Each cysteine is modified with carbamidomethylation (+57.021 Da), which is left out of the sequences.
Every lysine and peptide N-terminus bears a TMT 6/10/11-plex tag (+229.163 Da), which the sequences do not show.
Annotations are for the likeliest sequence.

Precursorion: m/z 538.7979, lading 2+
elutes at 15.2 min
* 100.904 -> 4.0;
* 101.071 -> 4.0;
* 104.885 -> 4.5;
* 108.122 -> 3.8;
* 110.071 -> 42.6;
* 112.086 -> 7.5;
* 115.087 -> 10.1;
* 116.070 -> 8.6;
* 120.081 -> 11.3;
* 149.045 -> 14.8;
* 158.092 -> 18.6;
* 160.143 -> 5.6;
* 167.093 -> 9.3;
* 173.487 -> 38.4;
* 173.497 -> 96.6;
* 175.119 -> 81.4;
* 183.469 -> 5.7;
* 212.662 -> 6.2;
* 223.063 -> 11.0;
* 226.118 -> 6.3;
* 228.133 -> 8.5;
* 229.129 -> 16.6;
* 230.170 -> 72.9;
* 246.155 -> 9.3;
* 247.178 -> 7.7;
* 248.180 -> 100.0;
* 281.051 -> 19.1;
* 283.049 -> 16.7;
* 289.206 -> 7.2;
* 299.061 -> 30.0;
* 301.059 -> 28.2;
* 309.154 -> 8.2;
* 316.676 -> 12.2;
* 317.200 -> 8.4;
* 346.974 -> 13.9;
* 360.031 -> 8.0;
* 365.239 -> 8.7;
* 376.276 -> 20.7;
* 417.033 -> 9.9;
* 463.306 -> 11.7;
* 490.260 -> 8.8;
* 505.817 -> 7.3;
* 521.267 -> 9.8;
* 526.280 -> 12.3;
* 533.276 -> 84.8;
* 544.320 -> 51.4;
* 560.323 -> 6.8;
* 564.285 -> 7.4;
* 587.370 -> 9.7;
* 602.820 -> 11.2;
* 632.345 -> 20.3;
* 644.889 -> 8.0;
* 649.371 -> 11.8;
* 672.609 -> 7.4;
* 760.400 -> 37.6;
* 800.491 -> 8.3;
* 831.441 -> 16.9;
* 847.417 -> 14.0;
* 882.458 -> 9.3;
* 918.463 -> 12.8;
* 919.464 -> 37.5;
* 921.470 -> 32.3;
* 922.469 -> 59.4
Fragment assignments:
m/z 101.071: imm Q
m/z 112.086: imm R-NH3
m/z 158.092: y1-NH3
m/z 175.119: y1
m/z 229.129: y2-NH3
m/z 230.170: intact tag
m/z 246.155: y2
m/z 289.206: a1
m/z 317.200: b1
m/z 533.276: b3
m/z 544.320: y5
m/z 632.345: b4
m/z 760.400: b5
m/z 831.441: b6
ID: STDVQAAR 99%
Chemical formula: C41[13C]4H78N13[15N]O16
Monoisotopic mass: 1075.5825 Da
Explained intensity: 34%
Backbone bonds with an ion: 6 of 7
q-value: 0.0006
Order not fixed by the main ion series: T2-D3

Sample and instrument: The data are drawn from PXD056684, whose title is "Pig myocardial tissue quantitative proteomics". Taxonomy: Sus scrofa domesticus. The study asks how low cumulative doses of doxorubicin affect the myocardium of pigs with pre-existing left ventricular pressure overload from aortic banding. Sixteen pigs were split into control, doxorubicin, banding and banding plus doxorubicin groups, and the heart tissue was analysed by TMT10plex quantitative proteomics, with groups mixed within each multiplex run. Sample details: strain: Large White; material: myocardial tissue. The sample was digested using trypsin. MS2 spectra: HCD, acquired on Orbitrap Fusion.